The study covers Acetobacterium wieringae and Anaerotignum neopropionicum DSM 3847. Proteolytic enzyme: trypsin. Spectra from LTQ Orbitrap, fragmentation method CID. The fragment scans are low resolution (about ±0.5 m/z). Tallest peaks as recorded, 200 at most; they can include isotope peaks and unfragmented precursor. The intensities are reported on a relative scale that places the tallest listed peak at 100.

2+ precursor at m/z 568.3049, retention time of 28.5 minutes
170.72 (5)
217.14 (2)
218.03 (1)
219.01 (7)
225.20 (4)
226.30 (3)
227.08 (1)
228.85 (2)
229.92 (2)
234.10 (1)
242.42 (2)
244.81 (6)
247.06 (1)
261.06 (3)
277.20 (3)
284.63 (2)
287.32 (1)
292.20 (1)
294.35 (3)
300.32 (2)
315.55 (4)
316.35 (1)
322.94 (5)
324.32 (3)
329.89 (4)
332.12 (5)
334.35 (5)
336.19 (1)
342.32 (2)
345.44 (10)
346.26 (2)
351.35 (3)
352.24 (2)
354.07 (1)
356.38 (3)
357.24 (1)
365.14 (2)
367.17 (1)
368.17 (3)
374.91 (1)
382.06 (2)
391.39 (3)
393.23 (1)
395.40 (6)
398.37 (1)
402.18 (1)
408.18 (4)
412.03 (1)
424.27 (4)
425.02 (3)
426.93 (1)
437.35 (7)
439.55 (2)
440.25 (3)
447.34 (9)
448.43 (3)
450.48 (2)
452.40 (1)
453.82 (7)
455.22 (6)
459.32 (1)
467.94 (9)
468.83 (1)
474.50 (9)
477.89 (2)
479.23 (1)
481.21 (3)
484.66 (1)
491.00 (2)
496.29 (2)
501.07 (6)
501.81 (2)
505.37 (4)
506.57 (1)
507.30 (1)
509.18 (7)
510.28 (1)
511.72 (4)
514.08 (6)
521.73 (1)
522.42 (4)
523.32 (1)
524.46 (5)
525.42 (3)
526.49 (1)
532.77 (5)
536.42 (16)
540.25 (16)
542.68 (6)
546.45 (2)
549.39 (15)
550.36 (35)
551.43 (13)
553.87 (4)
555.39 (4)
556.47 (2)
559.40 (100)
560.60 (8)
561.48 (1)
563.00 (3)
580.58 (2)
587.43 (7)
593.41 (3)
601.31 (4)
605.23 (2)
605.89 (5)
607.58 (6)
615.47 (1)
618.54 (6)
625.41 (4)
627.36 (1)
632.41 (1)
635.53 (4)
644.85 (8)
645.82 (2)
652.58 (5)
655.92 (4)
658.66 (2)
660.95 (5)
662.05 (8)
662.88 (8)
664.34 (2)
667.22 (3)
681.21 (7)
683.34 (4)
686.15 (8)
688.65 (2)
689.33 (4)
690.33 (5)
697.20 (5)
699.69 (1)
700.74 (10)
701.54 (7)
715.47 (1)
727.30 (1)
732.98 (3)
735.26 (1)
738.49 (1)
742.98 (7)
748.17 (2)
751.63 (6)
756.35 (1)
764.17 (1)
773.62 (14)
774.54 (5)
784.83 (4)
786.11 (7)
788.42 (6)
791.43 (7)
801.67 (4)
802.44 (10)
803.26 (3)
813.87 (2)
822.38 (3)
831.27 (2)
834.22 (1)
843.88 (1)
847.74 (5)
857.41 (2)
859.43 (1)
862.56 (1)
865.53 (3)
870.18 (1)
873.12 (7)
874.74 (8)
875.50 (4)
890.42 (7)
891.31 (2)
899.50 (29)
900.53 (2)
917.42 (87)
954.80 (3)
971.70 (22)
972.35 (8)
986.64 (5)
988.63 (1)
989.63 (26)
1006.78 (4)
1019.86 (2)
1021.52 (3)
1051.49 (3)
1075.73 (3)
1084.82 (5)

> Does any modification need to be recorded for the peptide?
No, there is none to report.

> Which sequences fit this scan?
AFDTNLEVVK (firm, 99%)

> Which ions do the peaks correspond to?
345.44 -> y3, 474.50 -> y4, 587.43 -> y5, 802.44 -> y7, 917.42 -> y8, 334.35 -> b3, 549.39 -> b5, 791.43 -> b7, 989.63 -> b9, 899.50 -> y8-H2O, 773.62 -> b7-H2O, 971.70 -> b9-H2O, 559.40 -> precursor-H2O 2+, 803.26 -> y7 isotope, 900.53 -> y8-H2O isotope

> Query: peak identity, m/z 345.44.
Assignment for m/z 345.44: y3, i.e. the last 3 residues (VVK), charge 1+.

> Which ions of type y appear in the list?
y3, y4, y5, y7 and y8.

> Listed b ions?
b3, b5, b7 and b9.

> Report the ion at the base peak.
For m/z 559.40, the assignment is precursor-H2O 2+: the whole peptide after loss of water.